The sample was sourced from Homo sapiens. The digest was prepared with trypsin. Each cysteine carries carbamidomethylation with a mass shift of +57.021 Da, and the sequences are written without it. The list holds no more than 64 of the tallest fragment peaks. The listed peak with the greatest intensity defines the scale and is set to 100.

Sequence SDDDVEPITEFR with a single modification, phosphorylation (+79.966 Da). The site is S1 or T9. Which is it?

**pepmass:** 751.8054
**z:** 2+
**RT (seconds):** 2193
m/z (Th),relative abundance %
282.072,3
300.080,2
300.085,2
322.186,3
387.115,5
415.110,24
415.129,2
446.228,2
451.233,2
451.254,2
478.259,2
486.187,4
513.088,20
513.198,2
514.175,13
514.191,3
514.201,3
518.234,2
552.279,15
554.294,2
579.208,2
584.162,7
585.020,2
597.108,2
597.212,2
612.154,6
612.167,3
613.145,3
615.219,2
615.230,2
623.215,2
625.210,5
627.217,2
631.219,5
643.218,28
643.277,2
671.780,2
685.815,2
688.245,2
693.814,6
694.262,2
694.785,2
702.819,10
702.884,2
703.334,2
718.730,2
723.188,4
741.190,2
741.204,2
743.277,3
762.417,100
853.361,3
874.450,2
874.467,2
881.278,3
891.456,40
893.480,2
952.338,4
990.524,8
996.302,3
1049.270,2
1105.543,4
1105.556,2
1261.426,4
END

There is a fit between b4 at 513.088, y6 at 762.417 and y7 at 891.456 and S1, and none between b4 at 513.088, y6 at 762.417 and y7 at 891.456 and T9. The position is S1, as in S[Phospho]DDDVEPITEFR.

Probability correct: 99%
Peaks accounted for: 300.085 b3-H3PO4; 322.186 y2; 415.110 b4-H3PO4; 446.228 y7++; 451.233 y3; 513.088 b4; 514.175 b5-H3PO4; 552.279 y4; 584.162 a5; 612.154 b5; 643.218 b6-H3PO4; 702.819 prec-H3PO4++; 723.188 b6-H2O; 741.204 b6; 762.417 y6; 853.361 b8-H3PO4; 891.456 y7; 990.524 y8; 1105.556 y9